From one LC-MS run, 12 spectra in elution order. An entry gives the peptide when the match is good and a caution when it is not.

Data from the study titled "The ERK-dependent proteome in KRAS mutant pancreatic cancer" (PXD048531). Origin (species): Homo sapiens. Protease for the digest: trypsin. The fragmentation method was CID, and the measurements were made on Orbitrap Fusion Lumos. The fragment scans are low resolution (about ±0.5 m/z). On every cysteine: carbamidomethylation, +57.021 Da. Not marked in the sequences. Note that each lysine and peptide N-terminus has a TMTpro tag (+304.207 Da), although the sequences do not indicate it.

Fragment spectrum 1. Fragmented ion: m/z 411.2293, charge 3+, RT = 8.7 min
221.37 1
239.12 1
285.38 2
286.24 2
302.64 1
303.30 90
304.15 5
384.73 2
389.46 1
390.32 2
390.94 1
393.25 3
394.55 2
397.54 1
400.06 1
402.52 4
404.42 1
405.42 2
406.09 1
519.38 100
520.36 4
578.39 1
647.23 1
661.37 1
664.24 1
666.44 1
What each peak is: none made
Peptide: no peptide assigned

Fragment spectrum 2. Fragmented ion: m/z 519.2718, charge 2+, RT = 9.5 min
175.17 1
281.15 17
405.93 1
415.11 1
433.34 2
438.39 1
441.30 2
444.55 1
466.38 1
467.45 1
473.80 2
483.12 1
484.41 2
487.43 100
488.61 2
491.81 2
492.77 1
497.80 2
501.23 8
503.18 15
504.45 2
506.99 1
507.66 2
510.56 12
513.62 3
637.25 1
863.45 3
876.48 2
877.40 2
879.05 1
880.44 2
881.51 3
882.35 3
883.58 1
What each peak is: none made
Peptide: no reliable match

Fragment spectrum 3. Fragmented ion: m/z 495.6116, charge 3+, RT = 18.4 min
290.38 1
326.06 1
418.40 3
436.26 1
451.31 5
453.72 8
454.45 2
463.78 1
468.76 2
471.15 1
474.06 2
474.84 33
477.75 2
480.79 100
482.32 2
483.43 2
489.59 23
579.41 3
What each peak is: none made
Peptide: no reliable match

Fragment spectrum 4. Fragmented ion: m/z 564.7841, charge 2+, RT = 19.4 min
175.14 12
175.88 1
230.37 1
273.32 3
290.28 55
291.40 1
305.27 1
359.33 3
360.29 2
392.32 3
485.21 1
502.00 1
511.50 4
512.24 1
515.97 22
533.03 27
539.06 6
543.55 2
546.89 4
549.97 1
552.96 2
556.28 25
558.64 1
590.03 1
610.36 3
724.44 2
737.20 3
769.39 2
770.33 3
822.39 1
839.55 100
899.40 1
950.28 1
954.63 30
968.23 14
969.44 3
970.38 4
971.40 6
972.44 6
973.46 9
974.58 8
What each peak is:
y1: 175.14
y2-NH3: 273.32
y2: 290.28
b1: 392.32
a2: 511.50
b3: 610.36
b4: 724.44
y6: 737.20
b5: 839.55
b6: 954.63
Peptide: SFANDDR
P(correct): 85%
Could also be: none of these - 15%
Mods: only the fixed ones; Mass error: +0.4 ppm; Matched intensity: 57%; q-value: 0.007

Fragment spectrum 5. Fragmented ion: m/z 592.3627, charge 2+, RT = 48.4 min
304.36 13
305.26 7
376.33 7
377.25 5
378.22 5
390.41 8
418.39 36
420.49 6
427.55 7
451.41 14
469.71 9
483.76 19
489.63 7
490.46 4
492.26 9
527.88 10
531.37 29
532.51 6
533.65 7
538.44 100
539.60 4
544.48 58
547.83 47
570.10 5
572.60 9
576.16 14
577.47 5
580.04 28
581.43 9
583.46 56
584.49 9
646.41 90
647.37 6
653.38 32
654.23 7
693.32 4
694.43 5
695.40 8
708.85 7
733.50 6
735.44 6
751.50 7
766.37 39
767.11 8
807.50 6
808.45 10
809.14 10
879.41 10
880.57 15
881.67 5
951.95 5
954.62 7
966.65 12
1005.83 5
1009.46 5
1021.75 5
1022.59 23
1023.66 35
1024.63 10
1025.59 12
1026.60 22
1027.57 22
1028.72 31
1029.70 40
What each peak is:
a1: 390.41
b1: 418.39
b2: 531.37
b2 isotope: 532.51
precursor-H2O 2+: 583.46
y5: 653.38
y5 isotope: 654.23
b3: 694.43
y6: 766.37
b4-H2O: 807.50
b6: 1009.46
Peptide: LLYMALR
P(correct): 40%
Could also be: none of these - 60%

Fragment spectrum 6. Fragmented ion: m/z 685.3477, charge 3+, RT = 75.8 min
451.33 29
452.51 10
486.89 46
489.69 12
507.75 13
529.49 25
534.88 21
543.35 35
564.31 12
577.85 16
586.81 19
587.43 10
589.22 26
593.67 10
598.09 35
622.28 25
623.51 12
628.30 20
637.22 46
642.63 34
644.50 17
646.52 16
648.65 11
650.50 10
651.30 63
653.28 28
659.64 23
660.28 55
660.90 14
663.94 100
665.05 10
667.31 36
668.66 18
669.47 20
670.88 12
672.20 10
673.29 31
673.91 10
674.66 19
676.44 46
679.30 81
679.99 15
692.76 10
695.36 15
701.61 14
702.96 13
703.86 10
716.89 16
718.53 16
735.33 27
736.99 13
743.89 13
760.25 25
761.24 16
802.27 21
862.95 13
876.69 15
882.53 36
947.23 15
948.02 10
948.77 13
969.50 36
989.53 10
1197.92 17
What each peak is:
b5 2+: 486.89
b6 2+: 543.35
b7 2+: 586.81
y6: 622.28
b2: 628.30
b8-H2O 2+: 651.30
b8 2+: 660.28
precursor-H2O 3+: 679.30
b9 2+: 716.89
y7: 735.33
y8: 882.53
y9: 969.50
Peptide: WHTQDLSFLSSSADR
P(correct): 85%
Could also be: none of these - 15%
Mods: only the fixed ones; Mass error: +1.1 ppm; Matched intensity: 31%; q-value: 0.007

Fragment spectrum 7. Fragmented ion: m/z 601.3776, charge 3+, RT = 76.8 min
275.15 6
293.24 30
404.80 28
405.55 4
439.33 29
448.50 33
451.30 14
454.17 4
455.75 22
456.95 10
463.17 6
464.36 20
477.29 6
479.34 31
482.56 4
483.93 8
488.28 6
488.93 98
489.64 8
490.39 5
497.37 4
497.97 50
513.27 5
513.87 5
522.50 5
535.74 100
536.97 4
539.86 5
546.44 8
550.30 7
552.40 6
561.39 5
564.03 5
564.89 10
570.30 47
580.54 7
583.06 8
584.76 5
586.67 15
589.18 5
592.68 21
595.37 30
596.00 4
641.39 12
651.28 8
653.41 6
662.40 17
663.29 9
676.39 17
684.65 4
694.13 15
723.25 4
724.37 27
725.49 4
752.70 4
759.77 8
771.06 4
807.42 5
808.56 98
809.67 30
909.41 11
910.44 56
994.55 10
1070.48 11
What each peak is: none made
Peptide: none found

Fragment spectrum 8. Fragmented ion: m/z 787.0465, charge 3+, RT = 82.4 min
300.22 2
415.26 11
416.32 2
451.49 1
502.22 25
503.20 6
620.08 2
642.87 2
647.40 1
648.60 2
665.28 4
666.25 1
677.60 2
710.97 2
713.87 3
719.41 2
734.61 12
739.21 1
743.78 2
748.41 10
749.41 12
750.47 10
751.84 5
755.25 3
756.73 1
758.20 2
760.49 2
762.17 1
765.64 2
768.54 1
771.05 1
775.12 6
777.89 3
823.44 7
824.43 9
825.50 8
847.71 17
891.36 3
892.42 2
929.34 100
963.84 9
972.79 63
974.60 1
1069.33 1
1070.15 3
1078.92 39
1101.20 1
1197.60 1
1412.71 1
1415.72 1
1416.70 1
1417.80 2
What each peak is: none made
Peptide: none found

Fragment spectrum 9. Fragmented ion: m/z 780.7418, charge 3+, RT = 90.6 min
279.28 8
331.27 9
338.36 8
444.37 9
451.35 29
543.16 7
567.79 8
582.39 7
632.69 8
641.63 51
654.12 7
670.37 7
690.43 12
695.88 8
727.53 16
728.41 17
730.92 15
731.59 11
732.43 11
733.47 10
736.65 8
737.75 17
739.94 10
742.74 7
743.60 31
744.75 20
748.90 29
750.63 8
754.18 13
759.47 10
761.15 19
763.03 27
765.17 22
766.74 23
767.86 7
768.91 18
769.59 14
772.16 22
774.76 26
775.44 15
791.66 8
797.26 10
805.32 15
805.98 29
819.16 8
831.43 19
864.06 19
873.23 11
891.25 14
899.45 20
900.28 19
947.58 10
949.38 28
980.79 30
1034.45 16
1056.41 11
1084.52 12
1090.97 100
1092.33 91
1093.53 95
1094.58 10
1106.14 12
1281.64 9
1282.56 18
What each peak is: none made
Peptide: no peptide assigned

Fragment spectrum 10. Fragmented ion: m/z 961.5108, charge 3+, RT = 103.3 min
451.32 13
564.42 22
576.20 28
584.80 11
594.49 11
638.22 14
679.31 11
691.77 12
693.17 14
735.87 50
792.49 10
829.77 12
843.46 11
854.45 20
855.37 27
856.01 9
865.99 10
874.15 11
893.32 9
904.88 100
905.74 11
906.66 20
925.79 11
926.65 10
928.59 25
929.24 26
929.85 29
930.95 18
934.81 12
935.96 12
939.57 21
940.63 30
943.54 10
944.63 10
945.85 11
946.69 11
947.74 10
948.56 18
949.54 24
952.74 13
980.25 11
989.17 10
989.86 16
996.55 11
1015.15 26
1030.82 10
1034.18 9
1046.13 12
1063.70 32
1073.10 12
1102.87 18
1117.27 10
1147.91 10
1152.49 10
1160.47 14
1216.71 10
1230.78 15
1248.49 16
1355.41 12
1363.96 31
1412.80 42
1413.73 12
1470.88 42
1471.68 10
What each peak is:
y1: 451.32
y2: 564.42
y11 2+: 735.87
y12 2+: 792.49
b5: 854.45
y5: 906.66
a6: 939.57
b6-H2O or y15-H2O 2+: 949.54
b16 2+: 989.17
y16 2+: 1015.15
b7-H2O or y17-H2O 2+: 1063.70
b18 2+: 1102.87
b20 2+: 1216.71
b10: 1412.80
b10 isotope: 1413.73
y11: 1470.88
Peptide: GYLTDLNSMIPTHGGDINDIK
P(correct): 90%
Mods: only the fixed ones; Mass error: -1.2 ppm; Matched intensity: 33%; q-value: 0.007

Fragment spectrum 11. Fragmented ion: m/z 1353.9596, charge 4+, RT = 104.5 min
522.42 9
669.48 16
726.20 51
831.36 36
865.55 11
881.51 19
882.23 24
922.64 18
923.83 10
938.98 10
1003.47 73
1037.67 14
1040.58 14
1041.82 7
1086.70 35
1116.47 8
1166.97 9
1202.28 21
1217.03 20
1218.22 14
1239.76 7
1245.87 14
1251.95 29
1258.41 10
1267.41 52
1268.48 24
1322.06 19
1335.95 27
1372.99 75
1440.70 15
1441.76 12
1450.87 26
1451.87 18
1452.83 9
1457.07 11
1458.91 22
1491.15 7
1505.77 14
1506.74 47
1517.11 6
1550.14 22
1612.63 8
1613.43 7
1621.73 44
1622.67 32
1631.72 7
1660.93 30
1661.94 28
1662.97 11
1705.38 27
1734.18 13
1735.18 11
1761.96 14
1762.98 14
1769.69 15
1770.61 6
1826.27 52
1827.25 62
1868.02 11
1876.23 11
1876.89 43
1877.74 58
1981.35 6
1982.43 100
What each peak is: none made
Peptide: unassigned

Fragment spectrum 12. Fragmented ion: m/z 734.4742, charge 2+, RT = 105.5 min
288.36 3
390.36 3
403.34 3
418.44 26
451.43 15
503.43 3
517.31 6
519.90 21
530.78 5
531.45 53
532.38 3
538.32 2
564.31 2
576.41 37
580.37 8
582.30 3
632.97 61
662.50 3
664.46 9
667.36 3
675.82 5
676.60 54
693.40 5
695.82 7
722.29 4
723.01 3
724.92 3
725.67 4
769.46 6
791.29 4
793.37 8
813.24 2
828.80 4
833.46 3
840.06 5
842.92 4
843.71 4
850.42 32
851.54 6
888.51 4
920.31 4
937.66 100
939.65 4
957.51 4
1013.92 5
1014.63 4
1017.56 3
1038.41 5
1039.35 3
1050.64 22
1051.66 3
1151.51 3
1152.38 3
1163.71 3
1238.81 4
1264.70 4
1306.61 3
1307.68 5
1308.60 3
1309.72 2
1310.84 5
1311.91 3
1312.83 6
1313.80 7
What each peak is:
a1: 390.36
b1: 418.44
y1: 451.43
a2: 503.43
b2: 531.45
b2 isotope: 532.38
y2: 580.37
y3: 693.40
b5: 888.51
y5: 937.66
b6: 1017.56
y6: 1050.64
y6 isotope: 1051.66
Peptide: LIPFLEK
P(correct): 90%
Mods: only the fixed ones; Mass error: -1.3 ppm; Matched intensity: 38%; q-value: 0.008